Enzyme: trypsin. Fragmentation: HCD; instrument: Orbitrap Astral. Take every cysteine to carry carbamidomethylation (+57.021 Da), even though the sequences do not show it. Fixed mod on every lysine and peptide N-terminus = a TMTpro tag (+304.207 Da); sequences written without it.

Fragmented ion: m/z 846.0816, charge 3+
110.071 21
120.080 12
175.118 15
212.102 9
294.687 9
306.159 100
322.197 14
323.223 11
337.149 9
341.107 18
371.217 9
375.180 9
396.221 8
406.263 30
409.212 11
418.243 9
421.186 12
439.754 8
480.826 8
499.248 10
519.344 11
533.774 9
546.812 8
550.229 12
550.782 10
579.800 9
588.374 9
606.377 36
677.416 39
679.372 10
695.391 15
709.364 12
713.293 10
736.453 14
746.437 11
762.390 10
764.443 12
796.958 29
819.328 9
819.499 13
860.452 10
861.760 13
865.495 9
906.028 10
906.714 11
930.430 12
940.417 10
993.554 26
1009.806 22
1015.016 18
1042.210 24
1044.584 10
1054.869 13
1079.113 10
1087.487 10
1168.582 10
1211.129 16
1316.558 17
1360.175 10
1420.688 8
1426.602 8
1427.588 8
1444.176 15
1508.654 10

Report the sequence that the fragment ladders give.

The precursor ion at m/z 846.0816 carries charge 3+, so its neutral mass is 2535.223 Da.

y series read C-terminus first; origin at water plus a proton (19.018):
y1 175.118: +156.100 = R
y2 306.159: +131.041 = M
y3 421.186: +115.027 = maybe D
y4 550.229: +129.043 = E
y5 713.293: +163.064 = Y
y7 940.417: +227.124 = a gap (could be A + R, or L/I + N, or Q + V, in either order)
y8 1087.487: +147.070 = F
y? 1316.558: +229.071 = a gap (could be D + N, in either order)
Final y -> MH+: 1219.67 = residues not identified by this step

b fragments, read from the N-terminus, starting with one proton (1.007):
b1 406.263: +405.256 = T with the terminal +304.21
b2 519.344: +113.081 = L/I
b3 606.377: +87.033 = S
b4 677.416: +71.039 = A
b5 764.443: +87.027 = S
b6 865.495: +101.052 = T
b7 993.554: +128.059 = Q

From b 993.554, y 1316.558 and the neutral mass: 227.13 = a gap (could be A + R, or L/I + N, or Q + V, in either order)

Partial sequence: TLSASTQ<227.13><229.071>F<227.124>YE<115.027>MR. L stands for leucine or isoleucine, which have the same mass.

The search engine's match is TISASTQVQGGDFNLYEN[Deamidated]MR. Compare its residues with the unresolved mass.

VQ accounts for the 227.13 gap (calc. 227.127).
GGD accounts for the 229.071 gap (calc. 229.070).
NL accounts for the 227.124 gap (calc. 227.127).
N[Deamidated] accounts for the 115.027 gap (calc. 115.027).
Calculated mass 2535.224 Da; observed 2535.223 Da.

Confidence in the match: 99%
Identified fragments: immonium F (120.080) | y1 (175.118) | y2 (306.159) | b1 (406.263) | y3 (421.186) | b2 (519.344) | y4 (550.229) | b3-H2O (588.374) | b3 (606.377) | b4 (677.416) | y5 (713.293) | a5 (736.453) | b5-H2O (746.437) | b5 (764.443) | b6 (865.495) | y7 (940.417) | b7 (993.554) | y8 (1087.487) | y11 (1316.558) | y12-H2O (1426.602) | y12-NH3 (1427.588)